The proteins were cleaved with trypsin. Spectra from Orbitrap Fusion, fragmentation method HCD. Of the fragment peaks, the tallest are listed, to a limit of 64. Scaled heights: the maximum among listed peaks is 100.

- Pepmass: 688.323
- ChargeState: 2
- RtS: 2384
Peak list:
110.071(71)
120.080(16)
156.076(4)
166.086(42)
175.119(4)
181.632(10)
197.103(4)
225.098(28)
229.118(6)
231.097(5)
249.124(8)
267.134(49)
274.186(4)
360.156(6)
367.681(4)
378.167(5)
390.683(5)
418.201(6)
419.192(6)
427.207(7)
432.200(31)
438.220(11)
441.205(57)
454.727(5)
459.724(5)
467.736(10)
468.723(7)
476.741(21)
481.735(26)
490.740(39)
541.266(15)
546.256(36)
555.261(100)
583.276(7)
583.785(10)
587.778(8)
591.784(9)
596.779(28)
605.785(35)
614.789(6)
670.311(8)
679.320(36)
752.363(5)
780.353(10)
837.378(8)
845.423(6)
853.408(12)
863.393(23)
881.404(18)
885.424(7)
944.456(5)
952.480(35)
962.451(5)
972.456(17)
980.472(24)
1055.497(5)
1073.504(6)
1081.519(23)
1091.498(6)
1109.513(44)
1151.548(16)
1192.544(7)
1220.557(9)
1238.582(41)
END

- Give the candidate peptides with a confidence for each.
  HSGRPGGMTVETF
Reliability: almost certain, 99%

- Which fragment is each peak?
  y1 = 166.086, y2 = 267.134, y11 = 1151.548, y12 = 1238.582, b2 = 225.098, b4 = 438.220, b8 = 780.353, b8^2 = 390.683, b9 = 881.404, b9^2 = 441.205, b10 = 980.472, b10^2 = 490.740, b11 = 1109.513, b11^2 = 555.261, b12^2 = 605.785, y2-H2O = 249.124, y3-H2O = 378.167, b9-H2O = 863.393, b9-H2O^2 = 432.200, b10-H2O^2 = 481.735, b11-H2O = 1091.498, b11-H2O^2 = 546.256, b12-H2O = 1192.544, b12-H2O^2 = 596.779, a2 = 197.103, a8 = 752.363, a9 = 853.408, a10 = 952.480, a11 = 1081.519, parent-H2O^2 = 679.320, int. VE = 229.118, int. ET = 231.097, immonium H = 110.071, immonium F = 120.080

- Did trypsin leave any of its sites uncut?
  None present.

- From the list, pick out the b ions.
  b2, b4, b8, b9, b10, b11 and b12.

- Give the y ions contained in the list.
  y1, y2, y11 and y12.